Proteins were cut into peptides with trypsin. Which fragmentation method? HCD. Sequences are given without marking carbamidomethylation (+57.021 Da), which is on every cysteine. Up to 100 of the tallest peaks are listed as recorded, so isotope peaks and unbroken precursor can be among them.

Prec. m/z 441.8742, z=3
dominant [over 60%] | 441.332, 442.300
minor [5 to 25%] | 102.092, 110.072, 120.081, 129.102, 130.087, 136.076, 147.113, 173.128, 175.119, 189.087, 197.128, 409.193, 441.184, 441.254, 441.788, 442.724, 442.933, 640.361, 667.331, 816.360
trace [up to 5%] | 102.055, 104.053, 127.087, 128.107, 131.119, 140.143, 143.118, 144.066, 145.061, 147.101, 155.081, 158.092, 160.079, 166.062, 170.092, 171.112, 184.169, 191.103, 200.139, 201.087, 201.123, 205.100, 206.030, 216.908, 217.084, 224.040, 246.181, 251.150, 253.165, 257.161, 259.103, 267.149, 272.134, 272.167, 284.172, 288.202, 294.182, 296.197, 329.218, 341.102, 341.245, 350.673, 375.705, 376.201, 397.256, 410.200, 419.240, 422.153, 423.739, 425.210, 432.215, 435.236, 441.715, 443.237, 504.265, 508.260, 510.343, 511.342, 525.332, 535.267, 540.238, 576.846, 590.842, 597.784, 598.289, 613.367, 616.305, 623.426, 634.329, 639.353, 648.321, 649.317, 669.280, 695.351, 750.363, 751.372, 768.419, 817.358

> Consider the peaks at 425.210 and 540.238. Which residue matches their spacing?
It works out to 115.028, which fits aspartate (D) (residue mass 115.027).

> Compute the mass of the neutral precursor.
The m/z less the proton mass (1.00728), all multiplied by 3, is 1322.601 Da.

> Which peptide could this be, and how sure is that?
RDHVFEDSYR (prob. 99%)

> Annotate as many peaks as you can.
y1 175.119, y3 425.210, y4 540.238, y5 669.280, y6 816.360, b2 272.134, b3 409.193, b3^2 205.100, b4 508.260, y1-NH3 158.092, E immonium 102.055, H immonium 110.072, F immonium 120.081, Y immonium 136.076, b3 M+1 410.200, y6 M+1 817.358